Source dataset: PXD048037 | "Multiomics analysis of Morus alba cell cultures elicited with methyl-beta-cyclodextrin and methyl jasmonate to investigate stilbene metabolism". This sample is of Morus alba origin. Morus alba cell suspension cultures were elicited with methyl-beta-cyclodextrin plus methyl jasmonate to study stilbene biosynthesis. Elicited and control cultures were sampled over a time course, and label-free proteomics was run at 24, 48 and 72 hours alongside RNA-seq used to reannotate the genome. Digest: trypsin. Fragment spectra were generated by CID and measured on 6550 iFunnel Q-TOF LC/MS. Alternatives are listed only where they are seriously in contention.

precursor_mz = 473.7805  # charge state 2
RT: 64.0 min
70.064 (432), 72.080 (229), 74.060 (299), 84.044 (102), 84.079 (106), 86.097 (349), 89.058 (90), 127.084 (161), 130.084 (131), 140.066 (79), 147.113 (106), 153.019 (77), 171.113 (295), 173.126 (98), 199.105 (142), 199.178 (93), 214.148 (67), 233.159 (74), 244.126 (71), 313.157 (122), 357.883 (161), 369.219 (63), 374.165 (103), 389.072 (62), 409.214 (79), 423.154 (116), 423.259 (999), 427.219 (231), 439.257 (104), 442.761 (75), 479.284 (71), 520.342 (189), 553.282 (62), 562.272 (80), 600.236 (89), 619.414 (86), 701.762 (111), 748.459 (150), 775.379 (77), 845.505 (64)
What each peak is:
* 423.259 = y7^2
* 70.064 = imm. P
* 86.097 = imm. L/I
* 74.060 = a1
* 171.113 = a2
* 427.219 = b4
* 72.080 = imm. V
* 520.342 = y4
* 748.459 = y6
* 199.105 = b2
* 130.084 = y1-17
* 147.113 = y1
* 84.079 = imm. K-17
* 439.257 = internal PEVI
* 84.044 = imm. E-18
* 619.414 = y5
* 409.214 = b4-18
* 845.505 = y7
Sequence: TPEVIFLK
Match confidence: 0.90
Other candidates: n/a
Modified residues: none
Formula: C46H75N9O12
Theoretical neutral mass: 945.5535 Da
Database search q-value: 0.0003
Observed mass: 945.546 Da
Residues whose order the peaks leave open: I5-L7